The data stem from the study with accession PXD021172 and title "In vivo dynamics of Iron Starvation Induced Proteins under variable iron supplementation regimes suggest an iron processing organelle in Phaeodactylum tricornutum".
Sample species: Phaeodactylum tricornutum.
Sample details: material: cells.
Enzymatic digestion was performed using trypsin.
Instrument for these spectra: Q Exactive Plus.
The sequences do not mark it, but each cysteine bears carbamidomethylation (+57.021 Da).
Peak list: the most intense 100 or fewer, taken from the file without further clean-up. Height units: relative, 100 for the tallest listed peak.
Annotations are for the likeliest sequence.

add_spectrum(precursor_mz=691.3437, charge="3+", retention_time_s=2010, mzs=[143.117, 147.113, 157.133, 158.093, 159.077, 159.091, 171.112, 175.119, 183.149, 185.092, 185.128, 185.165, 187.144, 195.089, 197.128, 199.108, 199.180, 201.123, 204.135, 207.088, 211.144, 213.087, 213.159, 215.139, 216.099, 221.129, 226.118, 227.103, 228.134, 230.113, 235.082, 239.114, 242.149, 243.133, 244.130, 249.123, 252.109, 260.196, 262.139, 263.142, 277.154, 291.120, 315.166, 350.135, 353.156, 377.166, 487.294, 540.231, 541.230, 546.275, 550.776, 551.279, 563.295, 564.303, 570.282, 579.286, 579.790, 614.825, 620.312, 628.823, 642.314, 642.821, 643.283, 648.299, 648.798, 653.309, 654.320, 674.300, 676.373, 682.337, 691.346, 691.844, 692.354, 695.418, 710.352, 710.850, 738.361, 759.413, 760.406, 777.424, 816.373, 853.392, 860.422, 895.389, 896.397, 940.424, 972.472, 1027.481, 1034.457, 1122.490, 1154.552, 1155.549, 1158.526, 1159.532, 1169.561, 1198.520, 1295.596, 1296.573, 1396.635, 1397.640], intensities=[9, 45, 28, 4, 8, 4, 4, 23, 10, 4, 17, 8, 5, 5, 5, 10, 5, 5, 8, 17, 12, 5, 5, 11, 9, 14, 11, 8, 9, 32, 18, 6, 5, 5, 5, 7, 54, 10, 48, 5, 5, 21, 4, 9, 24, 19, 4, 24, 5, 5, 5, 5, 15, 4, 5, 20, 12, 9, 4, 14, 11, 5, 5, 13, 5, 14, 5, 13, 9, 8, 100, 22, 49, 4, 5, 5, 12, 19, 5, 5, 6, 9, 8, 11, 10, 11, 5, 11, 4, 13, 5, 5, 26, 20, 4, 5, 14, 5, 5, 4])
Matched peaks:
m/z 252.109: b2
m/z 262.139: y2
m/z 147.113: y1
m/z 1158.526: y10
m/z 353.156: b3
m/z 540.231: y4
m/z 579.286: b11 2+
m/z 1159.532: y10 iso1
m/z 377.166: y3
m/z 759.413: b7-H2O
m/z 235.082: b2-NH3
m/z 563.295: b5
m/z 1295.596: y11
m/z 628.823: b12 2+
m/z 653.309: y5
m/z 648.299: y11 2+
m/z 579.790: b11 2+ iso1
m/z 211.144: PI internal
m/z 215.139: IT internal
m/z 183.149: PI-CO internal
m/z 199.108: TP internal
m/z 676.373: b6
m/z 216.099: NT internal
m/z 860.422: y15 2+
m/z 239.114: TH internal
m/z 816.373: y6
m/z 648.798: y11 2+ iso1
m/z 777.424: b7
m/z 197.128: IT-H2O internal
m/z 187.144: IT-CO internal
m/z 710.352: b13 2+
m/z 277.154: YL internal
m/z 1396.635: y12
m/z 195.089: HG internal
m/z 541.230: y4 iso1
m/z 972.472: y8
m/z 263.142: y2 iso1
m/z 550.776: b10 2+
m/z 546.275: b5-NH3
m/z 760.406: b7-NH3
m/z 551.279: b10 2+ iso1
m/z 244.130: y2-H2O
m/z 710.850: b13 2+ iso1
m/z 570.282: b11-H2O 2+
m/z 564.303: b5 iso1
m/z 171.112: TP-CO internal
m/z 620.312: b12-NH3 2+
m/z 1397.640: y12 iso1
Rank 1: HNTPIITHGEGVYLYDDK
Match confidence: secure
PTMs: none; Formula: C93H138N24O30; Theoretical neutral mass: 2071.0011 Da; Precursor mass error: +4.0 ppm; Matched intensity: 48%; Observed mass: 2071.009 Da; Residues whose order the peaks leave open: H1-N2, P4-I5, G9-E10